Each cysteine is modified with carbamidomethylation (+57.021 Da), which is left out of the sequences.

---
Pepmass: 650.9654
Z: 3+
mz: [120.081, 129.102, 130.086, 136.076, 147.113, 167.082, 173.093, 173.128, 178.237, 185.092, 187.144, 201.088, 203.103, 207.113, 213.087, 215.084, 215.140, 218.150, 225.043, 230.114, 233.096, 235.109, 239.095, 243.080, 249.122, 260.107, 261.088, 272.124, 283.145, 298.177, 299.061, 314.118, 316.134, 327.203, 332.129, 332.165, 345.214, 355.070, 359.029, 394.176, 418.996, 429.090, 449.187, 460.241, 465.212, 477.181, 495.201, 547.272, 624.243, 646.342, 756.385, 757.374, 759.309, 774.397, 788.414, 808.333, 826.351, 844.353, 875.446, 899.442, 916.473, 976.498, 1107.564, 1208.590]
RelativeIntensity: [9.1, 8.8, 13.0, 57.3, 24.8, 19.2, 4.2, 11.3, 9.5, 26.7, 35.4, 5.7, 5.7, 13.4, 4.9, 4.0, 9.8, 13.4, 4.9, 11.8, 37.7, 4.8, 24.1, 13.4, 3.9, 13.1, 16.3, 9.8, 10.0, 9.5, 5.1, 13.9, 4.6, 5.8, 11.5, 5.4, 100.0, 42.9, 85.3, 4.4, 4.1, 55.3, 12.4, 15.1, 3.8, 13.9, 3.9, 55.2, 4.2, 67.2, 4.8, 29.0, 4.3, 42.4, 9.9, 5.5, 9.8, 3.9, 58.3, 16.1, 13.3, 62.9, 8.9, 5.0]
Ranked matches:
1) EMAYFTTMTTQVSDPTK | 99%
Mods: none; Chemical formula: C84H131N19O30S2; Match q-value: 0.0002; Source protein: dihydrofolate reductase (LOC113504124, A0A7E5WNX6); Protein's organism: Trichoplusia ni; Neutral mass: 1949.874 Da
Peaks accounted for: 147.113 [y1], 345.214 [y3], 460.241 [y4], 547.272 [y5], 646.342 [y6], 774.397 [y7], 875.446 [y8], 976.498 [y9], 1208.590 [y11], 261.088 [b2], 332.129 [b3], 844.353 [b7], 129.102 [y1-H2O], 130.086 [y1-NH3], 327.203 [y3-H2O], 756.385 [y7-H2O], 757.374 [y7-NH3], 243.080 [b2-H2O], 314.118 [b3-H2O], 477.181 [b4-H2O], 624.243 [b5-H2O], 826.351 [b7-H2O], 233.096 [a2], 185.092 [internal DP-CO], 203.103 [internal TT], 207.113 [internal AY-CO], 213.087 [internal DP], 230.114 [internal TQ], 235.109 [internal AY], 249.122 [internal FT], 120.081 [immonium F], 136.076 [immonium Y]

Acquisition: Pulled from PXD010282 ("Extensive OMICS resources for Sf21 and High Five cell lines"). The study covers Spodoptera frugiperda and Trichoplusia ni. Proteins were digested with trypsin. Peaks come from MaxQuant's processed lists, in which most multiply charged fragments are given as 1+.